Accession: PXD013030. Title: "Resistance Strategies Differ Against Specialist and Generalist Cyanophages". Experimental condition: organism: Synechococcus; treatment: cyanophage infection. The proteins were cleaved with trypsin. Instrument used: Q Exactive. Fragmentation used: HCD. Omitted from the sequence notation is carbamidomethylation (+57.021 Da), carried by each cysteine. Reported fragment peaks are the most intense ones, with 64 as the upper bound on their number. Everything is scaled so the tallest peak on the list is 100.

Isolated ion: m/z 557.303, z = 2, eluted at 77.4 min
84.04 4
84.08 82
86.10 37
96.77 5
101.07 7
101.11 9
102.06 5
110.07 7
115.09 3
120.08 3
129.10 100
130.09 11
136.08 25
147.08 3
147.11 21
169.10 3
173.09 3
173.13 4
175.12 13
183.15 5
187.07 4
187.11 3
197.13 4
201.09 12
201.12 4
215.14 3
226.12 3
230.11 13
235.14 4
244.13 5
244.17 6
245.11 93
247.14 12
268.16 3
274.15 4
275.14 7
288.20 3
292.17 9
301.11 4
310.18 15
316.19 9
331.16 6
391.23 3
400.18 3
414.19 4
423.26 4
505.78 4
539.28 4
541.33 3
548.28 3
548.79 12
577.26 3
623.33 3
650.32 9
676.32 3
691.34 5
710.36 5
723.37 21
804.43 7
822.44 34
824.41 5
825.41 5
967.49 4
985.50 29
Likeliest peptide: KYVGNELYK (prob. 99%)
Modified residues: none | Share of listed intensity explained: 61% | Bond coverage: 6 of 8
Assigned peaks:
ion	m/z
imm E-H2O	84.04
imm K-NH3	84.08
imm L/I	86.10
a(1)	101.11
imm E	102.06
y(1)-H2O	129.10
y(1)-NH3	130.09
imm Y	136.08
y(1)	147.11
b(2)-H2O	274.15
b(2)-NH3	275.14
b(2)	292.17
int(GNE)	301.11
y(2)	310.18
b(3)	391.23
int(VGNE)	400.18
y(3)	423.26
p-NH3++	548.79
b(6)	691.34
y(6)	723.37
b(7)	804.43
y(7)	822.44
b(8)	967.49
y(8)	985.50